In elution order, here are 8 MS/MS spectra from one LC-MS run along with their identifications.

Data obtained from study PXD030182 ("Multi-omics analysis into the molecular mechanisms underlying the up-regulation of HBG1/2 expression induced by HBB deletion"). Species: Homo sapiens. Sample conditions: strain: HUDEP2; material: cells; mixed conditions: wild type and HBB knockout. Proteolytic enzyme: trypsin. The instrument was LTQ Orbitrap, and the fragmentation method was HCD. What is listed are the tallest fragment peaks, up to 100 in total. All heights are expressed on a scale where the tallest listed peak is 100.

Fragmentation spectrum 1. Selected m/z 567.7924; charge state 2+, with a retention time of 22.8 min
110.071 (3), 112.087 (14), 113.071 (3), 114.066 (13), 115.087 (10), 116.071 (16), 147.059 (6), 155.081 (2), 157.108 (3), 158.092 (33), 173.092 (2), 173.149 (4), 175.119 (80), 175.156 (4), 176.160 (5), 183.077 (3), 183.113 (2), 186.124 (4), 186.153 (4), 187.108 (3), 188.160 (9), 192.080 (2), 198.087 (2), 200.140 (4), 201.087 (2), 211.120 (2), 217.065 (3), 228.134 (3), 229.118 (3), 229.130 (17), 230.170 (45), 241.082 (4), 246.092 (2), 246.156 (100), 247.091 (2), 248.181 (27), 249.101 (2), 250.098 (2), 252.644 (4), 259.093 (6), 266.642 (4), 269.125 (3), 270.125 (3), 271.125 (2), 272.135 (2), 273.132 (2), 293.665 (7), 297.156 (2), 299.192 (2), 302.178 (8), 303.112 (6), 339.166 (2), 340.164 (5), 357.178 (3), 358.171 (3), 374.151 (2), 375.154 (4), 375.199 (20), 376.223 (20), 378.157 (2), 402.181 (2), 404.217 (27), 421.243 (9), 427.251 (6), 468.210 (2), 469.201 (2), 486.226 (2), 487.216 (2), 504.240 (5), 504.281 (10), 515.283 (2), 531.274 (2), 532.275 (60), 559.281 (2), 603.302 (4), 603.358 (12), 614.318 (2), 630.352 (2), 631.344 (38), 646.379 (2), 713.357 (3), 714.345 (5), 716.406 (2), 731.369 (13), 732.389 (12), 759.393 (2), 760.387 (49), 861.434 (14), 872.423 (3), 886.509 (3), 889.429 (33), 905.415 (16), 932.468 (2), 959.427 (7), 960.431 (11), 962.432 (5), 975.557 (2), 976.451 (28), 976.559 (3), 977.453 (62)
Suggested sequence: [+229.1629]-C[+71.0371]QVEEAR
ID confidence: 0.90
Protein match: Structural maintenance of chromosomes flexible hinge domain-containing protein 1 (SMCHD1, A6NHR9)
Peak labels:
  175.119 y1
  246.156 y2
  375.199 y3
  504.240 y4
  731.369 y6
  404.217 b1
  532.275 b2
  631.344 b3
  760.387 b4
  889.429 b5
  157.108 y1-H2O
  158.092 y1-NH3
  229.130 y2-NH3
  358.171 y3-NH3
  486.226 y4-H2O
  487.216 y4-NH3
  713.357 y6-H2O
  714.345 y6-NH3
  614.318 b3-NH3
  376.223 a1
  504.281 a2
  732.389 a4
  861.434 a5
  559.281 prec-NH3(2+)
  173.092 int EA-CO
  183.077 int EA-H2O
  200.140 int QV-CO
  201.087 int EA
  228.134 int QV
  229.118 int VE
  241.082 int EE-H2O
  259.093 int EE
  339.166 int QVE-H2O
  357.178 int QVE
  112.087 immonium R-NH3
  230.170 intact tag

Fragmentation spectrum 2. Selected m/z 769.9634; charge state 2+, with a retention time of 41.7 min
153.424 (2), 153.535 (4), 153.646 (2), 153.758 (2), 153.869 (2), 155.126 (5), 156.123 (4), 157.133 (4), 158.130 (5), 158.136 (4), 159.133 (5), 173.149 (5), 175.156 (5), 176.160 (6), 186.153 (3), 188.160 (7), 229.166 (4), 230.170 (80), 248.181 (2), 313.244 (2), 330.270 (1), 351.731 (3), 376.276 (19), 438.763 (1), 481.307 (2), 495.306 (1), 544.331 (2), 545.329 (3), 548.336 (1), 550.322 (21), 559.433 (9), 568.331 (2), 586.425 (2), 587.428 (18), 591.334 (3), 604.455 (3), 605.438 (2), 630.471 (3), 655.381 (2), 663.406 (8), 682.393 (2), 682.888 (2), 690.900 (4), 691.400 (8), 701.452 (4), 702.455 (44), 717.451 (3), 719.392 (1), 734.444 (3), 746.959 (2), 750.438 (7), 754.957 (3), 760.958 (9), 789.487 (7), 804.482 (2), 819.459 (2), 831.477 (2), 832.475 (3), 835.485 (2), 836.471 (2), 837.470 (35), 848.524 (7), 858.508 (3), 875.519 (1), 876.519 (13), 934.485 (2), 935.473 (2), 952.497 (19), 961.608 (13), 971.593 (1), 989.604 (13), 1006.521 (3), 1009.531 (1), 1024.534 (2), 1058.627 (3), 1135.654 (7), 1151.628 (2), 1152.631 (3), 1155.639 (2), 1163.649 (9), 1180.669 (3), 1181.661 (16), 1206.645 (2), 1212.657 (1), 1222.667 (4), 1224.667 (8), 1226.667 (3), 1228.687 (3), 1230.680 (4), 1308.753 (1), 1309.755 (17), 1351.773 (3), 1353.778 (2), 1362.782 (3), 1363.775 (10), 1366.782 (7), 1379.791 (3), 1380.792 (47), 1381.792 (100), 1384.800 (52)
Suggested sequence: [+229.1629]-K[+229.1629]DSSLC[+71.0371]K[+229.1629]
ID confidence: 0.90
Protein match: Serotransferrin (TF, P02787)
Peak labels:
  376.276 y1
  550.322 y2
  663.406 y3
  750.438 y4
  837.470 y5
  952.497 y6
  587.428 b1
  702.455 b2
  789.487 b3
  876.519 b4
  438.763 b4(2+)
  989.604 b5
  495.306 b5(2+)
  1163.649 b6
  819.459 y5-H2O
  934.485 y6-H2O
  935.473 y6-NH3
  858.508 b4-H2O
  971.593 b5-H2O
  559.433 a1
  848.524 a4
  961.608 a5
  1135.654 a6
  760.958 prec-H2O(2+)
  230.170 intact tag

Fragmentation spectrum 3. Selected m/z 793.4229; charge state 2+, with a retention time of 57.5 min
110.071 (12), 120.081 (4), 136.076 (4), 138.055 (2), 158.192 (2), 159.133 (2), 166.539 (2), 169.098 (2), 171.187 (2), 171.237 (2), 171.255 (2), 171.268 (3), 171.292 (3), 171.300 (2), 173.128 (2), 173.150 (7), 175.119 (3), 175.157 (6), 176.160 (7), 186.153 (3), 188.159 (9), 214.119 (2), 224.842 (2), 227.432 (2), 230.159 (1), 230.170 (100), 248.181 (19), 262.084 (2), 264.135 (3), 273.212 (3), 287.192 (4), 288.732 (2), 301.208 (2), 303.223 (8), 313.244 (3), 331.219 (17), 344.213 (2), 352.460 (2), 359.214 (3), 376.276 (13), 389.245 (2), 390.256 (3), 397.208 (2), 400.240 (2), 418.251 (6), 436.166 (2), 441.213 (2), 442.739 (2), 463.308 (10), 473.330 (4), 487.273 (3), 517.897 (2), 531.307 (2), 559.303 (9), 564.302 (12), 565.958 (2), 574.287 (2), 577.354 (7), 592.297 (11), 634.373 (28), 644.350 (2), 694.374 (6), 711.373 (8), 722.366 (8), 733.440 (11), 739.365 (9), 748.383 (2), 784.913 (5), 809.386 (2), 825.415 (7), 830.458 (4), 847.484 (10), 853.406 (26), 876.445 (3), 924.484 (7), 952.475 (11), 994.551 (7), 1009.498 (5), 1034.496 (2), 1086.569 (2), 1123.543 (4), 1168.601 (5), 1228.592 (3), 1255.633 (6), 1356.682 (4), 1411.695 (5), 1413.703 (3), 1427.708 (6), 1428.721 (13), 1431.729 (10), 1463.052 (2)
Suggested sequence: [+229.1629]-TSC[+71.0371]FNVGNSK[+229.1629]
ID confidence: 0.90
Protein match: Endosome/lysosome-associated apoptosis and autophagy regulator family member 2 (ELAPOR2, A8MWY0)
Peak labels:
  376.276 y1
  463.308 y2
  577.354 y3
  634.373 y4
  733.440 y5
  847.484 y6
  994.551 y7
  1168.601 y8
  1255.633 y9
  331.219 b1
  418.251 b2
  592.297 b3
  739.365 b4
  853.406 b5
  952.475 b6
  1009.498 b7
  1123.543 b8
  830.458 y6-NH3
  400.240 b2-H2O
  574.287 b3-H2O
  303.223 a1
  390.256 a2
  564.302 a3
  711.373 a4
  825.415 a5
  924.484 a6
  784.913 prec-NH3(2+)
  436.166 int C[+71.0371]FN
  120.081 immonium F
  230.170 intact tag

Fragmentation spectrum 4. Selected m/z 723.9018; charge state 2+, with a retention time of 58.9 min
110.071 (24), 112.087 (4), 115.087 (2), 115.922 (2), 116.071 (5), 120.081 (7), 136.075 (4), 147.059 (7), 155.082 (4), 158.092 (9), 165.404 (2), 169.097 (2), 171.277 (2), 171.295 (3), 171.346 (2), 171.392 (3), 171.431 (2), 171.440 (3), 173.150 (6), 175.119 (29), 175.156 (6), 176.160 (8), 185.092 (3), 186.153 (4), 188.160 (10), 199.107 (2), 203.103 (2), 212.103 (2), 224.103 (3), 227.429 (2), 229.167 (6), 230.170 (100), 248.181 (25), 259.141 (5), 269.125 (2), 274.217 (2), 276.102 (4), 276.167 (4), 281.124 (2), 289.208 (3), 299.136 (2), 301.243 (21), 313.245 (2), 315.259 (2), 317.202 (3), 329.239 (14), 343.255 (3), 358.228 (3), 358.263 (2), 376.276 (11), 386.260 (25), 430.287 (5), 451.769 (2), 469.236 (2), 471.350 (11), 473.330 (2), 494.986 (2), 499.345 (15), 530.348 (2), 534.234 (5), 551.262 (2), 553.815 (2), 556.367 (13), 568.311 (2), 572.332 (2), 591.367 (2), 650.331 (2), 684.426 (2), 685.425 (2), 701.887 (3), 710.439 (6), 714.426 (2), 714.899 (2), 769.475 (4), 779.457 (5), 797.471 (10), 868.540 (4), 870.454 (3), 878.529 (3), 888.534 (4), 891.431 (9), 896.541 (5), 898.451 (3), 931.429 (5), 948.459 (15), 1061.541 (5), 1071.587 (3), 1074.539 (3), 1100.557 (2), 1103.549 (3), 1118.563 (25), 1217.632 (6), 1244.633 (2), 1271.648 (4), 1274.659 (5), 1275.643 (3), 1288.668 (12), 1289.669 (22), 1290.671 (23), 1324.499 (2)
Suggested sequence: [+229.1629]-VGIGPGSVC[+71.0371]TTR
ID confidence: 0.90
Protein match: GMP reductase 2 (GMPR2, Q9P2T1)
Peak labels:
  175.119 y1
  276.167 y2
  551.262 y4
  650.331 y5
  891.431 y8
  948.459 y9
  1061.541 y10
  1118.563 y11
  329.239 b1
  386.260 b2
  499.345 b3
  556.367 b4
  710.439 b6
  797.471 b7
  896.541 b8
  158.092 y1-NH3
  259.141 y2-NH3
  534.234 y4-NH3
  931.429 y9-NH3
  1100.557 y11-H2O
  779.457 b7-H2O
  878.529 b8-H2O
  301.243 a1
  358.263 a2
  471.350 a3
  769.475 a7
  868.540 a8
  714.899 prec-H2O(2+)
  212.103 int GPG
  299.136 int GPGS
  112.087 immonium R-NH3
  230.170 intact tag

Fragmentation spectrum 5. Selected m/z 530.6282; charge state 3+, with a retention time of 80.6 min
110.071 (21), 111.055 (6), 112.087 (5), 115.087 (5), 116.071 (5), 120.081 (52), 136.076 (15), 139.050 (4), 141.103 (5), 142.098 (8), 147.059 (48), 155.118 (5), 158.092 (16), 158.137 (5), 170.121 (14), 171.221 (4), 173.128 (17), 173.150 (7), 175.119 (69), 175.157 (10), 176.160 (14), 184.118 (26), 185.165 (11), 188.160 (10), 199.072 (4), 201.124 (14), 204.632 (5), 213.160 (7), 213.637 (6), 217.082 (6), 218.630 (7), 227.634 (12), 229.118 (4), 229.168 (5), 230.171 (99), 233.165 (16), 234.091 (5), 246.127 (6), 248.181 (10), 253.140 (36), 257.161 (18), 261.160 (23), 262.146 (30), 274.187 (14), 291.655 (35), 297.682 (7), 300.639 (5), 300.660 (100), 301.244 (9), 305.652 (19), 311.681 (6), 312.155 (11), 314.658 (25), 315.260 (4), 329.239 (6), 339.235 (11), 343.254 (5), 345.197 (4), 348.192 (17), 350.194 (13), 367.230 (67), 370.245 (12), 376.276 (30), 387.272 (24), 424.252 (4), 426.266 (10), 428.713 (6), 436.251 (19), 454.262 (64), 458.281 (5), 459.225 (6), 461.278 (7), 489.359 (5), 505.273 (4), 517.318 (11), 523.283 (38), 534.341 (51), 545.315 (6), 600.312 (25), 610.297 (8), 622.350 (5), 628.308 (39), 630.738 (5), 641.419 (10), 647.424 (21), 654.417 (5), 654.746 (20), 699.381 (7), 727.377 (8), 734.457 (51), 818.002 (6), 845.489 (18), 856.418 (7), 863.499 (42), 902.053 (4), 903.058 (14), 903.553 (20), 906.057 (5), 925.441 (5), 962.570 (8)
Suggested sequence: [+229.1629]-HSC[+71.0371]VESLFLVR
ID confidence: 0.90
Protein match: Nucleoporin NDC1 (NDC1, Q9BTX1)
Peak labels:
  175.119 y1
  274.187 y2
  387.272 y3
  534.341 y4
  647.424 y5
  734.457 y6
  863.499 y7
  962.570 y8
  367.230 b1
  184.118 b1(2+)
  454.262 b2
  227.634 b2(2+)
  628.308 b3
  314.658 b3(2+)
  727.377 b4
  856.418 b5
  428.713 b5(2+)
  158.092 y1-NH3
  257.161 y2-NH3
  370.245 y3-NH3
  517.318 y4-NH3
  845.489 y7-H2O
  436.251 b2-H2O
  218.630 b2-H2O(2+)
  610.297 b3-H2O
  305.652 b3-H2O(2+)
  925.441 b6-H2O
  699.381 b10-H2O(2+)
  339.235 a1
  426.266 a2
  600.312 a3
  173.128 int SL-CO
  185.165 int LV-CO
  199.072 int ES-H2O
  201.124 int SL
  213.160 int LV
  217.082 int ES
  229.118 int VE
  233.165 int LF-CO
  261.160 int LF
  348.192 int SLF
  461.278 int SLFL
  110.071 immonium H
  112.087 immonium R-NH3
  120.081 immonium F
  230.171 intact tag

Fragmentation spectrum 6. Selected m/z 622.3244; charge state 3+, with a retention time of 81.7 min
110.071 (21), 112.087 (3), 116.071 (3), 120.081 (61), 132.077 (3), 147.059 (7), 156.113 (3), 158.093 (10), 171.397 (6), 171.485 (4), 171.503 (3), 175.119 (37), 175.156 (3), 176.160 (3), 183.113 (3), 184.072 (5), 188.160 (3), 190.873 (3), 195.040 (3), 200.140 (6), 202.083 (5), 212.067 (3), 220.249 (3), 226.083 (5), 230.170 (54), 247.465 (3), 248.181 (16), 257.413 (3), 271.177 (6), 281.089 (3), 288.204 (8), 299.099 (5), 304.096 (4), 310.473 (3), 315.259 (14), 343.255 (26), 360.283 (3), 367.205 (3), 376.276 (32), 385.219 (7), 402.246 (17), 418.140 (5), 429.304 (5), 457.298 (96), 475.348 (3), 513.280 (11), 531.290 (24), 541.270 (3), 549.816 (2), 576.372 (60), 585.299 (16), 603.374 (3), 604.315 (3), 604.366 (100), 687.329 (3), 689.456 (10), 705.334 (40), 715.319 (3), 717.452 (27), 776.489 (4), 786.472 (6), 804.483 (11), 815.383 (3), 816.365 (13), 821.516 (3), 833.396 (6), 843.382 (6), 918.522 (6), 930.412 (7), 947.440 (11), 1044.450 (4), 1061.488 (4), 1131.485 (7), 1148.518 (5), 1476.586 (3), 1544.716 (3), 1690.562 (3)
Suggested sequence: [+229.1629]-INFLSNNQC[+71.0371]ENIR
ID confidence: 0.90
Protein match: Origin recognition complex subunit 3 (ORC3, Q9UBD5)
Peak labels:
  175.119 y1
  288.204 y2
  402.246 y3
  531.290 y4
  705.334 y5
  833.396 y6
  947.440 y7
  1061.488 y8
  1148.518 y9
  343.255 b1
  457.298 b2
  604.366 b3
  717.452 b4
  804.483 b5
  918.522 b6
  158.093 y1-NH3
  271.177 y2-NH3
  385.219 y3-NH3
  513.280 y4-H2O
  687.329 y5-H2O
  815.383 y6-H2O
  816.365 y6-NH3
  930.412 y7-NH3
  1044.450 y8-NH3
  1131.485 y9-NH3
  786.472 b5-H2O
  315.259 a1
  429.304 a2
  576.372 a3
  689.456 a4
  776.489 a5
  184.072 int SN-H2O
  202.083 int SN
  304.096 int C[+71.0371]E
  418.140 int C[+71.0371]EN
  112.087 immonium R-NH3
  120.081 immonium F
  230.170 intact tag

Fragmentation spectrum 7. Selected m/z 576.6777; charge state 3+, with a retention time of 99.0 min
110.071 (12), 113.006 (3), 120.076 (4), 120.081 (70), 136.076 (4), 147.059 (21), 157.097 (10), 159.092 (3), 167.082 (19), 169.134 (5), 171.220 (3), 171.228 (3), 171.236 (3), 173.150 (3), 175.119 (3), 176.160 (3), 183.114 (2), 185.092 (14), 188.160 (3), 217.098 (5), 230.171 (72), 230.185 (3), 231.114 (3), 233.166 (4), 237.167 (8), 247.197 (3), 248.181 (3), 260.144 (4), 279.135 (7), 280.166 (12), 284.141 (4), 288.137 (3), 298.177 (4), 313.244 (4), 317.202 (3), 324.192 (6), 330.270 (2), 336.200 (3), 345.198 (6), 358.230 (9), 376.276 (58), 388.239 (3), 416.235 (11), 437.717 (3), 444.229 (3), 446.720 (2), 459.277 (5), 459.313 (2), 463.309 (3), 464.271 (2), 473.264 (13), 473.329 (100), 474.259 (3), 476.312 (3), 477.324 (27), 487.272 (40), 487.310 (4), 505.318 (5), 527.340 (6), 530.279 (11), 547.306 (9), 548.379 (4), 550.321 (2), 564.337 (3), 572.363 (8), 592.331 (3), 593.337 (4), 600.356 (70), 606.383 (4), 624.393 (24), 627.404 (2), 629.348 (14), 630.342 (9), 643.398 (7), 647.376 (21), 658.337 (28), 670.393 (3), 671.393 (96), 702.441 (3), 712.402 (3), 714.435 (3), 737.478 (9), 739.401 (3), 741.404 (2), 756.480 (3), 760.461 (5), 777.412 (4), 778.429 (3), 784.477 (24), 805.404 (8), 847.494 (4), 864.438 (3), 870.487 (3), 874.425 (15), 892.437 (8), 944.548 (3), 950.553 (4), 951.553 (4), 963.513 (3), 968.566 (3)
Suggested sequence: [+229.1629]-DAALALPSLC[+71.0371]PK[+229.1629]
ID confidence: 0.90
Protein match: Transcription regulator protein BACH1 (BACH1, O14867)
Peak labels:
  376.276 y1
  473.329 y2
  237.167 y2(2+)
  647.376 y3
  324.192 y3(2+)
  760.461 y4
  847.494 y5
  944.548 y6
  345.198 b1
  416.235 b2
  487.272 b3
  600.356 b4
  671.393 b5
  784.477 b6
  968.566 b8
  950.553 b8-H2O
  317.202 a1
  388.239 a2
  459.277 a3
  572.363 a4
  643.398 a5
  756.480 a6
  157.097 int PS-CO
  167.082 int PS-H2O
  185.092 int PS
  260.144 int LC[+71.0371]-CO
  280.166 int LPS-H2O
  288.137 int LC[+71.0371]
  298.177 int LPS
  230.171 intact tag
  951.553 b8-H2O 13C
Another precursor seems to contribute: [TMT6plex]-QDGQFSVLFTK[TMT6plex] [z=3] - y2 477.324, b3 530.279, y3 624.393, b4 658.337, y4 737.478, b5 805.404, b6 892.437

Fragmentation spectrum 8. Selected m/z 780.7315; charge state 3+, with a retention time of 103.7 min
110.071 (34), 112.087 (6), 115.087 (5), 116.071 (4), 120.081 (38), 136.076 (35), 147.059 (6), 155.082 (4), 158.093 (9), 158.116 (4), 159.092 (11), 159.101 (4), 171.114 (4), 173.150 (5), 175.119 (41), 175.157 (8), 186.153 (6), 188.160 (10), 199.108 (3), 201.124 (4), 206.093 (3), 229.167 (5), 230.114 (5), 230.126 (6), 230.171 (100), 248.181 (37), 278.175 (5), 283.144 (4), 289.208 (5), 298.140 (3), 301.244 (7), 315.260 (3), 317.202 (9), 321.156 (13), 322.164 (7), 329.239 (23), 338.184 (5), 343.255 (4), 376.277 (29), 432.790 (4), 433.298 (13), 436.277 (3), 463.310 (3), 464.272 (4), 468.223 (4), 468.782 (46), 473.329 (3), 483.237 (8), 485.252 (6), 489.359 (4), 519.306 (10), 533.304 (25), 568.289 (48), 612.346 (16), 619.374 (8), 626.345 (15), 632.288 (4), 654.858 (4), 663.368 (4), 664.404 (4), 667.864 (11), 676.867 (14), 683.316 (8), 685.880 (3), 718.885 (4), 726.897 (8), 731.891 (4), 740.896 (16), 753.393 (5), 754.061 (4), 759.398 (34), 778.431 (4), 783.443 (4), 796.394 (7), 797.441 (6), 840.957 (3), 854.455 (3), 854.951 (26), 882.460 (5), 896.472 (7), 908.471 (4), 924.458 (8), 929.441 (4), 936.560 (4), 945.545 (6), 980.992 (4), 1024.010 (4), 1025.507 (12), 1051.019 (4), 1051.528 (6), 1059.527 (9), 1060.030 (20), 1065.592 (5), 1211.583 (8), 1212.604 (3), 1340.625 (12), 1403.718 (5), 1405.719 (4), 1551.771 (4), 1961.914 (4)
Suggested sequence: [TMT6plex]-SFK[TMT6plex]DEWTQLDM[Oxidation]FYR
ID confidence: 0.99
Mods: a TMT 6/10/11-plex tag on the N-terminus, a TMT 6/10/11-plex tag on K3 and oxidation on M11; Protein match: L-aminoadipate-semialdehyde dehydrogenase-phosphopantetheinyl transferase (AASDHPPT, Q9NRN7)
Peak labels:
  175.119 y1
  338.184 y2
  485.252 y3
  632.288 y4
  317.202 b1
  464.272 b2
  936.560 b4
  468.782 b4(2+)
  1065.592 b5
  533.304 b5(2+)
  626.345 b6(2+)
  676.867 b7(2+)
  740.896 b8(2+)
  797.441 b9(2+)
  854.951 b10(2+)
  158.093 y1-NH3
  321.156 y2-NH3
  468.223 y3-NH3
  568.289 y4-CH4SO
  683.316 y5-CH4SO
  924.458 y7-CH4SO
  1025.507 y8-CH4SO
  1211.583 y9-CH4SO
  1340.625 y10-CH4SO
  667.864 b7-H2O(2+)
  731.891 b8-H2O(2+)
  289.208 a1
  436.277 a2
  759.398 prec-CH4SO(3+)
  112.087 immonium R-NH3
  120.081 immonium F
  136.076 immonium Y
  159.092 immonium W
  230.171 intact tag